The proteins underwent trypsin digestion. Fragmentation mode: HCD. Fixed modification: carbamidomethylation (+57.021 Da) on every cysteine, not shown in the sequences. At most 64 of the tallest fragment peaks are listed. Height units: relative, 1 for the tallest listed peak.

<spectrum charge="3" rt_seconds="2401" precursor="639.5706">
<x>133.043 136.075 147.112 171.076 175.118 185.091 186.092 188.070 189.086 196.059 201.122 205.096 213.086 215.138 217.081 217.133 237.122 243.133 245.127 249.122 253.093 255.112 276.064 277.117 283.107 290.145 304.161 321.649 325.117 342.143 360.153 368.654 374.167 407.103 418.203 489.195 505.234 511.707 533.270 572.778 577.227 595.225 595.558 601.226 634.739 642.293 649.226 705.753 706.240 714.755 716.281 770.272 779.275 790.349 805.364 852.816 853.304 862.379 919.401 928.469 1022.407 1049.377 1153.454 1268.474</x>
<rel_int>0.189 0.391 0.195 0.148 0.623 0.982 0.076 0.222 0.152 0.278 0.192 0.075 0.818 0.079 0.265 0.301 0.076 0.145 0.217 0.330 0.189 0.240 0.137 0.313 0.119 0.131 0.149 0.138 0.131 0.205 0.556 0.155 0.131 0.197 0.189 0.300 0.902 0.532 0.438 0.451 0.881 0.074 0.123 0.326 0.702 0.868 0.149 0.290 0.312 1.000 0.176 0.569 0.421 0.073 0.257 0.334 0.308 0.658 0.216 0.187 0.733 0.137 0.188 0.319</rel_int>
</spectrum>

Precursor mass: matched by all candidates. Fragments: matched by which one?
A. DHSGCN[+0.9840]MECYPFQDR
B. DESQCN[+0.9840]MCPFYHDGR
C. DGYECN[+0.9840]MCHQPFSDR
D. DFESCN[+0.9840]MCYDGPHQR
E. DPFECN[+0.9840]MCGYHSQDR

It is E, DPFECN[+0.9840]MCGYHSQDR.

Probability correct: 99%
Ions assigned:
- Imm-C(cam), 133.043
- Imm-Y, 136.075
- y1, 175.118
- a2, 185.091
- b2, 213.086
- internal PF-28, 217.133
- internal PF, 245.127
- internal FE-28, 249.122
- internal CN[+0.9840], 276.064
- internal FE, 277.117
- y2, 290.145
- y5^2, 321.649
- b3-18, 342.143
- b3, 360.153
- internal PFE, 374.167
- internal CN[+0.9840]M, 407.103
- y3, 418.203
- b4, 489.195
- y4, 505.234
- y8^2, 511.707
- y9^2, 577.227
- y14^3, 601.226
- y10^2, 634.739
- y5, 642.293
- b5, 649.226
- y11-18^2, 705.753
- y11-17^2, 706.240
- y11^2, 714.755
- y12-18^2, 770.272
- y12^2, 779.275
- y13^2, 852.816
- y7, 862.379
- y8, 1022.407
- y9, 1153.454
- y10, 1268.474